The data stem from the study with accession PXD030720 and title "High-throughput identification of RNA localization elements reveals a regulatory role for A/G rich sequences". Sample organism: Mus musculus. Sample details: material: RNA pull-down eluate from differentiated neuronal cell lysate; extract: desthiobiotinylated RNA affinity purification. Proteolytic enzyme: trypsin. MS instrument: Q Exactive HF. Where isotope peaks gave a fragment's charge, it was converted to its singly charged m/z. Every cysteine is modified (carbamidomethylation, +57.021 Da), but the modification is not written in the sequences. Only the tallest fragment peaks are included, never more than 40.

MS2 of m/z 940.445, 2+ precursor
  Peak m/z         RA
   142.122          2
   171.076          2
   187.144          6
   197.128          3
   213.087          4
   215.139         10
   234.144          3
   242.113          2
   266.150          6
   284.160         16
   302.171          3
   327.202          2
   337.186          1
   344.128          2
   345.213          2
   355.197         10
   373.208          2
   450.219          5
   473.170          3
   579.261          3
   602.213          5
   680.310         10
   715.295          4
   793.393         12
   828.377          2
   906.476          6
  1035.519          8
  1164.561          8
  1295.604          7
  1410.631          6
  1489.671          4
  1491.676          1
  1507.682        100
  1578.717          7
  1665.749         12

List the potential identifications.
ITSAPDMEEILTESESK
Estimated confidence: 99%

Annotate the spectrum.
187.144	a2
197.128	b2-H2O
213.087	internal PD
215.139	b2
234.144	y2
284.160	b3-H2O
302.171	b3
344.128	internal PDM
345.213	a4
355.197	b4-H2O
373.208	b4
450.219	y4
473.170	internal PDME
579.261	y5
602.213	internal PDMEE
680.310	y6
715.295	internal PDMEEI
793.393	y7
906.476	y8
1035.519	y9
1164.561	y10
1295.604	y11
1410.631	y12
1489.671	y13-H2O
1507.682	y13
1578.717	y14
1665.749	y15

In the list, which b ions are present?
b2, b3 and b4.

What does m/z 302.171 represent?
The signal at m/z 302.171 is annotated b3: the first 3 residues (ITS), charge 1+.

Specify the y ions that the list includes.
y2, y4, y5, y6, y7, y8, y9, y10, y11, y12, y13, y14 and y15.

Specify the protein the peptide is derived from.
Translin-associated protein X (Tsnax, Q9QZE7), residues 77 to 93.